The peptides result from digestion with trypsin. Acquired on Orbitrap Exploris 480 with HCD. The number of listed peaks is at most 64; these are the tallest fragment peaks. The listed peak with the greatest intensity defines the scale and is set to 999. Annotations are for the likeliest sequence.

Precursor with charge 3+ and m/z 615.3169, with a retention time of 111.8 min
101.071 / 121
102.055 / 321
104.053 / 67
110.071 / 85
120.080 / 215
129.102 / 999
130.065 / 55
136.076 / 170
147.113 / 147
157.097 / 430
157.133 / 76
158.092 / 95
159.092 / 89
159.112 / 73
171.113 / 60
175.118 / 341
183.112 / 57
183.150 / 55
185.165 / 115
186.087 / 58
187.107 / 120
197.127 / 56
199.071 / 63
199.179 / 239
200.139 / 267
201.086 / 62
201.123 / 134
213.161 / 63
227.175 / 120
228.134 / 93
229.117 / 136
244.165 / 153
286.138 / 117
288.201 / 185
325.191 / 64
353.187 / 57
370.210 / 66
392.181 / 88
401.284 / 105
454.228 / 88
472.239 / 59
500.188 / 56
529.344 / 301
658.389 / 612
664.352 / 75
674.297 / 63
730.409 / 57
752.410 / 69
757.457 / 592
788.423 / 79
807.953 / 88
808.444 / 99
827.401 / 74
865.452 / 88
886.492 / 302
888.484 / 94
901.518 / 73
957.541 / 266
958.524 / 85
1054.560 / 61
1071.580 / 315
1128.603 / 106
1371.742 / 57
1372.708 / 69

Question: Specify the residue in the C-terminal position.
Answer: Arginine, written R.

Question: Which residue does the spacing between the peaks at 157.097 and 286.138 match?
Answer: Observed difference: 129.041. Matching residue: glutamate (E). Residue mass: 129.043.

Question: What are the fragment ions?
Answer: y1 +R (175.118), y2 +I (288.201), y3 +L (401.284), y4 +Q (529.344), y5 +E (658.389), y6 +V (757.457), y7 +E (886.492), y8 +A (957.541), y9 +N (1071.580), y12 +DSV (1372.708), b2 +GV (157.097), b3 +E (286.138), b5 +SV (472.239), b7 +DS (674.297), y1-NH3 (158.092), y9-NH3 (1054.560), b5-H2O (454.228), a2 (129.102), SV-CO internal (159.112), NA internal (186.087), SV internal (187.107), LI-CO internal (199.179), AE internal (201.086), VE-CO internal (201.123), LI internal (227.175), VE internal (229.117), Q immonium (101.071), E immonium (102.055)

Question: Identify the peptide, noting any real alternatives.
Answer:
#1 GVESVDSVNAEVEQLIR (0.99)